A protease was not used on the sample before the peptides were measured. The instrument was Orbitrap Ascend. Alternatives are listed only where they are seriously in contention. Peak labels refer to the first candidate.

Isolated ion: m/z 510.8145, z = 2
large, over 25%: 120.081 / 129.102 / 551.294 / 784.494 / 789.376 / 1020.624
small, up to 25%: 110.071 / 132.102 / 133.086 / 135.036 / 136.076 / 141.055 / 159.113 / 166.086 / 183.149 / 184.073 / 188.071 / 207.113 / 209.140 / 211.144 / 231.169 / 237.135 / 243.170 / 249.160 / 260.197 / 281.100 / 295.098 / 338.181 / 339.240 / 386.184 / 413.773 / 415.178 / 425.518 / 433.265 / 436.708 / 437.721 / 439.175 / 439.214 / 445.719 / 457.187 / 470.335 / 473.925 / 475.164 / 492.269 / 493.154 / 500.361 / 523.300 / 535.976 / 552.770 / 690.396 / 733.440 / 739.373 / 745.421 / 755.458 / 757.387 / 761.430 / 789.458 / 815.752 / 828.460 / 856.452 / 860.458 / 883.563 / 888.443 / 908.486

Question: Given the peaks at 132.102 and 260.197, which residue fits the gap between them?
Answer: Here the gap is 128.095, a match for lysine (K) with its residue mass of 128.095.

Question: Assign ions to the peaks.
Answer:
132.10,y1 +L
260.20,y2 +K
470.34,y4 +PL
784.49,y7 +SNI
883.56,y8 +V
237.14,b2 +HV
551.29,b5 +SNI
761.43,b7 +PL
243.17,y2-NH3
209.14,a2
523.30,a5
733.44,a7
1020.62,precursor
339.24,int PLK
110.07,imm(H)

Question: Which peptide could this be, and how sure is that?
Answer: HVSNIPLKL
Posterior probability: 99%
Close rivals: -